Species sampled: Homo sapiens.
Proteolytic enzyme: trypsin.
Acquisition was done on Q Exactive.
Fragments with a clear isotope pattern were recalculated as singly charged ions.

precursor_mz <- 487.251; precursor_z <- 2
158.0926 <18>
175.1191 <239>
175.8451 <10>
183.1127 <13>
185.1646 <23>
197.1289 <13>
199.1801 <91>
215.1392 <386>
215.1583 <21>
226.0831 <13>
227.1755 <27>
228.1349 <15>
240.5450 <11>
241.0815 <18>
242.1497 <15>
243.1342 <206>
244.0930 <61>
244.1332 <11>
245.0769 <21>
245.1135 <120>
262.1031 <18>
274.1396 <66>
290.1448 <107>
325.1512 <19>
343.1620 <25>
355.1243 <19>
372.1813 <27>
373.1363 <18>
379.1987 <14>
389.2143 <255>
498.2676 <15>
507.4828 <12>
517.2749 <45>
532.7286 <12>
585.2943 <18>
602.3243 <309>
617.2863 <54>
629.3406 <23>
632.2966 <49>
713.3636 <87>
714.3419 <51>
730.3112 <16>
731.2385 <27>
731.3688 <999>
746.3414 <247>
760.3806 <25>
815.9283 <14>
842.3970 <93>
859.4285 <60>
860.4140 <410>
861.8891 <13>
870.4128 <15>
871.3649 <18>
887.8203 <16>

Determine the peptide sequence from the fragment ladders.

The precursor sits at m/z 487.251 with charge 2+, so the neutral mass is 972.487 Da.

y series, read from the C-terminus, starting from water plus a proton (19.018):
y1 175.1191: +156.1013 = R
y2 290.1448: +115.0257 = D
y3 389.2143: +99.0695 = V
y5 602.3243: +213.1100 = tentatively G + R, or N + V, order unknown
y6 731.3688: +129.0445 = E
y7 860.4140: +129.0452 = E
Delta (MH+ - last y): 113.08 = L/I

b ions: N-terminus first, starting mass one proton (1.007):
b2 243.1342: +242.1269 = tentatively E + L/I, or K + N, order unknown
b3 372.1813: +129.0471 = E
b5 585.2943: +213.1130 = tentatively G + R, or N + V, order unknown
Delta mass, final b ion to full peptide (MH+ minus water): 370.19 = a gap that this step does not resolve

Reading, N- to C-terminus: LEE{213.1130}VDR (unresolved stretches are given as masses). Read L as L or I.

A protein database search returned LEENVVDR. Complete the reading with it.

213.1130: NV, 213.111 by calculation
Peptide mass: 972.488 Da (calculated).

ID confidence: 99%
Fragment annotation: y(1)-NH3 at 158.0926, y(1) at 175.1191, a(2) at 215.1392, int EN-H2O at 226.0831, b(2) at 243.1342, int EN at 244.0930, y(2) at 290.1448, int ENV-H2O at 325.1512, int ENV at 343.1620, int EEN-H2O at 355.1243, b(3) at 372.1813, int EEN at 373.1363, y(3) at 389.2143, b(5) at 585.2943, y(5) at 602.3243, y(6)-H2O at 713.3636, y(6)-NH3 at 714.3419, y(6) at 731.3688, y(7)-H2O at 842.3970, y(7) at 860.4140